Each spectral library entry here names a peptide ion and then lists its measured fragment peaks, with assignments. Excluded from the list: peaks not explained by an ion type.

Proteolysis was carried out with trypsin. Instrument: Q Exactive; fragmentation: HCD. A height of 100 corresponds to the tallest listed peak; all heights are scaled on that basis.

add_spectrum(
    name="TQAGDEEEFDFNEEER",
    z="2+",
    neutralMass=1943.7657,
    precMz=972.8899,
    mz_array=[120.08, 175.12, 202.12, 212.10, 213.09, 230.11, 244.09, 259.09, 283.14, 301.15, 302.10, 304.16, 341.15, 355.13, 373.14, 433.20, 455.19, 456.18, 473.20, 502.18, 562.25, 584.23, 602.24, 676.29, 731.28, 823.36, 860.33, 938.38, 1085.46, 1196.47, 1214.50, 1325.52, 1326.53, 1343.53, 1454.58, 1472.59, 1587.59, 1644.63, 1715.67],
    intensity_array=[3, 14, 4, 9, 3, 100, 5, 4, 5, 24, 4, 12, 4, 8, 3, 11, 4, 4, 9, 3, 12, 4, 3, 18, 3, 33, 3, 42, 52, 4, 45, 4, 4, 32, 3, 19, 11, 33, 52],
    annotation=["immonium F", "y1", "a2", "b2-H2O", "b2-NH3", "b2", "internal NE", "internal EE", "b3-H2O", "b3", "internal GDE", "y2", "b4-NH3", "internal NEE-H2O", "internal NEE", "y3", "b5-H2O", "b5-NH3", "b5", "internal NEEE", "y4", "b6-H2O", "b6", "y5", "b7", "y6", "b8", "y7", "y8", "y9-H2O", "y9", "y10-H2O", "y10-NH3", "y10", "y11-H2O", "y11", "y12", "y13", "y14"]
)
Assignment confidence: very strong, 99%

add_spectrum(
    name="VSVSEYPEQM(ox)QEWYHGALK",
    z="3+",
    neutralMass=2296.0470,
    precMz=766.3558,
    mz_array=[102.06, 129.10, 130.09, 136.08, 147.11, 159.11, 169.10, 187.11, 268.17, 388.26, 525.32, 688.38, 695.32, 784.88, 808.38, 816.88, 866.41, 873.42, 898.41, 1002.46, 1006.46, 1278.59, 1632.78],
    intensity_array=[4, 4, 3, 12, 3, 18, 7, 29, 13, 10, 5, 9, 3, 13, 4, 62, 4, 69, 18, 100, 11, 3, 9],
    annotation=["immonium E", "y1-H2O", "y1-NH3", "immonium Y", "y1", "a2", "b2-H2O", "b2", "b3-H2O", "y4", "y5", "y6", "y11-NH3^2", "y13-CH4SO^2", "y13-NH3^2", "y13^2", "y14-CH4SO^2", "b8-H2O", "y14^2", "b9-NH3", "y16^2", "y10", "y13"]
)
Assignment confidence: very strong, 99%